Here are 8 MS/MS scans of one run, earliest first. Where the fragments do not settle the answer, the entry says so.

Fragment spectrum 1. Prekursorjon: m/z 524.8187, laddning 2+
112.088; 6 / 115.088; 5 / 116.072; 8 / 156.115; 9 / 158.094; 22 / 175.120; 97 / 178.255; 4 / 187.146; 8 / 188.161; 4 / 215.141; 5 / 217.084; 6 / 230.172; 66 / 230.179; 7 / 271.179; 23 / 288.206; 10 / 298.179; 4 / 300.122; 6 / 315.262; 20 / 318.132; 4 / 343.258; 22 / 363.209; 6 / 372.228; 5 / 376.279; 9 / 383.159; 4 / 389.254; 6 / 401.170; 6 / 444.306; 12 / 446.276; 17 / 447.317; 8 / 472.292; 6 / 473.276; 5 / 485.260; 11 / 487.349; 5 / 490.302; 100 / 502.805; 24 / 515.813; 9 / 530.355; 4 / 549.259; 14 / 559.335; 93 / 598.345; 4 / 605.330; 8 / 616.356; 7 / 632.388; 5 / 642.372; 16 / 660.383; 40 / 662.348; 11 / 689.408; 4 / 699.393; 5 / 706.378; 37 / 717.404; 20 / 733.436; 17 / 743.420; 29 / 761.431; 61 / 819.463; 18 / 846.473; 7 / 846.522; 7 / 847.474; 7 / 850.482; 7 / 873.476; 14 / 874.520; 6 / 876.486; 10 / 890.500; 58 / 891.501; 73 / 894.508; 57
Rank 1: [+229.1629]-ITDTTLR (0.90)
Monoisotopic mass: 1047.6127 Da
Mass error: +9.7 ppm
Protein match: Acetyl-CoA carboxylase, biotin carboxyl carrier protein (Dhaf_3508, B8FQ65)
Annotated peaks: R-NH3 immonium at 112.088; y1-NH3 at 158.094; y1 at 175.120; int. TL-CO at 187.146; int. TL at 215.141; int. TD at 217.084; whole tag at 230.172; y2-NH3 at 271.179; y2 at 288.206; int. TDT-H2O at 300.122; a1 at 315.262; int. TDT at 318.132; b1 at 343.258; y3-NH3 at 372.228; y3 at 389.254; b2 at 444.306; y4-H2O at 472.292; y4-NH3 at 473.276; y4 at 490.302; p-H2O²⁺ at 515.813; b3 at 559.335; y5 at 605.330; a4 at 632.388; b4-H2O at 642.372; b4 at 660.383; y6 at 706.378; a5 at 733.436; b5-H2O at 743.420; b5 at 761.431; a6 at 846.522; b6 at 874.520

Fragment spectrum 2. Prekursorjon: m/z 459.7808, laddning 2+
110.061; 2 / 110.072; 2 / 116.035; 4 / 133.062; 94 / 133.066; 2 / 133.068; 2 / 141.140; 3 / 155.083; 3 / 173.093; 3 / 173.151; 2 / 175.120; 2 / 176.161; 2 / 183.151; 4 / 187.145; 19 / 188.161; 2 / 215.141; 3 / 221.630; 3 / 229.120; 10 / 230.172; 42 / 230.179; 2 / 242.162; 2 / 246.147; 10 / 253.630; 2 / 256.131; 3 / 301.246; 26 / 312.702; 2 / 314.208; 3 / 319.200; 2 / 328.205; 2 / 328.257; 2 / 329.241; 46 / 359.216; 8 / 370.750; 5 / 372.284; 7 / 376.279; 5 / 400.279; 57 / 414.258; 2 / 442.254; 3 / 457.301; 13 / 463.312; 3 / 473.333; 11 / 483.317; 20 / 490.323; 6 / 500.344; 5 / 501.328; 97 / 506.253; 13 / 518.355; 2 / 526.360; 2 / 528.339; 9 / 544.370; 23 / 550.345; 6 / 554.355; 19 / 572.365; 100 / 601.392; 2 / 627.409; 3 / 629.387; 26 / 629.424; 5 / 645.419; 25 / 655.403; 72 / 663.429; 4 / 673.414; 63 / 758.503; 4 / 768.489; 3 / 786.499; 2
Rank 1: [+42.0106]-AAAISSK[+229.1629] (0.40)
Annotated peaks: whole tag at 230.172; b3 at 256.131; y1 at 376.279; y2 at 463.312; y3 at 550.345; y4-H2O at 645.419; y4 at 663.429

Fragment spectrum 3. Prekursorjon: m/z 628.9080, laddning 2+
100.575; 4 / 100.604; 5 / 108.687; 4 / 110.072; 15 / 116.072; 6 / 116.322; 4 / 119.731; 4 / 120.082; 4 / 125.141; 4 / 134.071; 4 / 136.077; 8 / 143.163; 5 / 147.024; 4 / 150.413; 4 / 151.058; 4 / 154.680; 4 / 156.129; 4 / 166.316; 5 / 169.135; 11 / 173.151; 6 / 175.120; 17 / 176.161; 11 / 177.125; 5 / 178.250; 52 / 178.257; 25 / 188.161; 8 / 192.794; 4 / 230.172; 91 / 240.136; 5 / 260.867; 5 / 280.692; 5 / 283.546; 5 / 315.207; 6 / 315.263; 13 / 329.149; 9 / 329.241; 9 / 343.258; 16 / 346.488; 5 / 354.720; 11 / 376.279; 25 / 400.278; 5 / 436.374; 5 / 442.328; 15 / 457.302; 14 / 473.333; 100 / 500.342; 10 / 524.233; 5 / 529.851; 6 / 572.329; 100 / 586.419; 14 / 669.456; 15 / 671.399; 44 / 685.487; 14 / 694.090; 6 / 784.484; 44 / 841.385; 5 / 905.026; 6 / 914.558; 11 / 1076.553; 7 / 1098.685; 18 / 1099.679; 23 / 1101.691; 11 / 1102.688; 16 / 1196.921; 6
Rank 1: [+229.1629]-LNDVLPK[+229.1629] (0.90)
Monoisotopic mass: 1255.7906 Da
Mass error: +8.6 ppm
Protein match: Cobalamin (Vitamin B12) biosynthesis CbiG protein (Dhaf_1299, B8G237)
Annotated peaks: whole tag at 230.172; a1 at 315.263; int. NDV at 329.149; b1 at 343.258; y1 at 376.279; b2 at 457.302; y2 at 473.333; b3 at 572.329; y3 at 586.419; b4 at 671.399; y4 at 685.487; b5 at 784.484; y6 at 914.558

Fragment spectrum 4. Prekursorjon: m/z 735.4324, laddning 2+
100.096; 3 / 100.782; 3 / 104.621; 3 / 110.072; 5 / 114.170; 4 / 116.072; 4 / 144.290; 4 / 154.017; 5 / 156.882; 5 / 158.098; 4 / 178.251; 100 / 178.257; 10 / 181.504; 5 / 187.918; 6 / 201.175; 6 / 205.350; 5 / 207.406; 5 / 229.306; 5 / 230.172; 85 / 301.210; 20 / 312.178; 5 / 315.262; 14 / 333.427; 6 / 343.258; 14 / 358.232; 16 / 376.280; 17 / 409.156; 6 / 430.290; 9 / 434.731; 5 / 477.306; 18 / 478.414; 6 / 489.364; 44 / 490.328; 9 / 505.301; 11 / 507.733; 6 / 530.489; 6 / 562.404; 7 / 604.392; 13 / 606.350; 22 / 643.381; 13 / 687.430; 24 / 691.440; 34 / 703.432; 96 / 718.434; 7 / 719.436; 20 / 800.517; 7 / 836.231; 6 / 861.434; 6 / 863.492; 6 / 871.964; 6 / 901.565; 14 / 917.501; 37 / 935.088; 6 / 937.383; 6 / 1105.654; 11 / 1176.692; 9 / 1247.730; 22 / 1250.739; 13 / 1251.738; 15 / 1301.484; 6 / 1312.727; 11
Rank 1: [+229.1629]-AGFTIM[+15.9949]DLK[+229.1629] (0.98)
Monoisotopic mass: 1468.8365 Da
Mass error: +9.3 ppm
Protein match: RNA binding S1 domain protein (Dhaf_1388, B8G2C6)
Annotated peaks: whole tag at 230.172; b1 at 301.210; b2 at 358.232; y1 at 376.280; a3 at 477.306; y2 at 489.364; b3 at 505.301; y3 at 604.392; b4 at 606.350; y4-CH4SO at 687.430; a5 at 691.440; p-CH4SO²⁺ at 703.432; b5 at 719.436; y5-CH4SO at 800.517; y6-CH4SO at 901.565; b7-CH4SO at 917.501; y8-CH4SO at 1105.654

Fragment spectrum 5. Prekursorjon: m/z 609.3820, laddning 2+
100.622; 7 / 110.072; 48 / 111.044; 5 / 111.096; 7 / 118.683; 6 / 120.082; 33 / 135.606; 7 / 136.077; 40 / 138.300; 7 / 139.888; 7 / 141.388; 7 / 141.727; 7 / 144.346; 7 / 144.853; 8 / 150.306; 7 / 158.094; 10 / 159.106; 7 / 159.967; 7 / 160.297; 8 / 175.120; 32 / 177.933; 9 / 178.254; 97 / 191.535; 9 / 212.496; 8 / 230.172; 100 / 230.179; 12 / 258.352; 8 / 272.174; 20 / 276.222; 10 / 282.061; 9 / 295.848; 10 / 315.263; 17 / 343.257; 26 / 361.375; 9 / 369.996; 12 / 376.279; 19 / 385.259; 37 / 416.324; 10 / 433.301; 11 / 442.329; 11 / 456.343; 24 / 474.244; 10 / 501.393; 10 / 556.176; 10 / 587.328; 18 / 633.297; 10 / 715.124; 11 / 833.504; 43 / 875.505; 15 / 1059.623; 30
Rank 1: [+229.1629]-IIVYDLPR (0.65)
Annotated peaks: Y immonium at 136.077; y1-NH3 at 158.094; y1 at 175.120; whole tag at 230.172; y2 at 272.174; a1 at 315.263; b1 at 343.257; y3 at 385.259; b2 at 456.343; b5 at 833.504; y7 at 875.505

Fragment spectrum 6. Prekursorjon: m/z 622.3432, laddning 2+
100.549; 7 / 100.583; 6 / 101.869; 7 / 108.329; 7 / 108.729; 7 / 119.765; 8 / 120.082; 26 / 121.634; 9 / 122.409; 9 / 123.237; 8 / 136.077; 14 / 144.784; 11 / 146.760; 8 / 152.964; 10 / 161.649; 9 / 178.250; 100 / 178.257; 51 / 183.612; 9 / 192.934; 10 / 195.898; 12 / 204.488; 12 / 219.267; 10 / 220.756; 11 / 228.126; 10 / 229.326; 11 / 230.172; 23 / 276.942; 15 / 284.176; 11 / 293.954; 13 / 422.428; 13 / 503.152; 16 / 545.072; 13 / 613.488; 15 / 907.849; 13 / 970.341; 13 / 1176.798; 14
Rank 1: unknown

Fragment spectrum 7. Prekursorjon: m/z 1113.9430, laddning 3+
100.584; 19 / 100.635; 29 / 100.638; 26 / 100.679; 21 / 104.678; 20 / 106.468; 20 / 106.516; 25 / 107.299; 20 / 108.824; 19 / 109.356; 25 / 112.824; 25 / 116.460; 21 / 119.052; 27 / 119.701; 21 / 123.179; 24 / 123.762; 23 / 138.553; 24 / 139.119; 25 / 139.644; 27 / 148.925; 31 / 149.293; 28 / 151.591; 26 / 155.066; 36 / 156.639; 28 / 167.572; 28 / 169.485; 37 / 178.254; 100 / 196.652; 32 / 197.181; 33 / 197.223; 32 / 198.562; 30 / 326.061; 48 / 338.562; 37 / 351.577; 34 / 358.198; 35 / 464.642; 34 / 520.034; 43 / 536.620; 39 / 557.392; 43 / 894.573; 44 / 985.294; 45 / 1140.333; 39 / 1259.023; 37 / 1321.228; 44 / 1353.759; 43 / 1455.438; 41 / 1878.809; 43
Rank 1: no peptide assigned

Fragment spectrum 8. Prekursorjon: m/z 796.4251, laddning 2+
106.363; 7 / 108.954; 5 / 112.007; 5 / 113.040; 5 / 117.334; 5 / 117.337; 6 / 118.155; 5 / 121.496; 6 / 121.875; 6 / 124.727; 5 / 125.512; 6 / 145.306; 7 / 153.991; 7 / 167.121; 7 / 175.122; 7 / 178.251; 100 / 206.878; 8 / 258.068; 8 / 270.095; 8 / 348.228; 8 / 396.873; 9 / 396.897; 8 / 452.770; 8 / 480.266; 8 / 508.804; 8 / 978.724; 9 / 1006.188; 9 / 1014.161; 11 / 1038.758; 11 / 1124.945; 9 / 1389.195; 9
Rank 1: none found

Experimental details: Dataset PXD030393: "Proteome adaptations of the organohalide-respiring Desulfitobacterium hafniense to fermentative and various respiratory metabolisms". Origin (species): Desulfitobacterium hafniense DCB-2. The sample: strain: DCB-2; material: cells; extract: OFF-Gel peptide fraction; fraction: 04. The proteins were cleaved with trypsin. Precursors were fragmented using HCD; instrument: Orbitrap Fusion Lumos.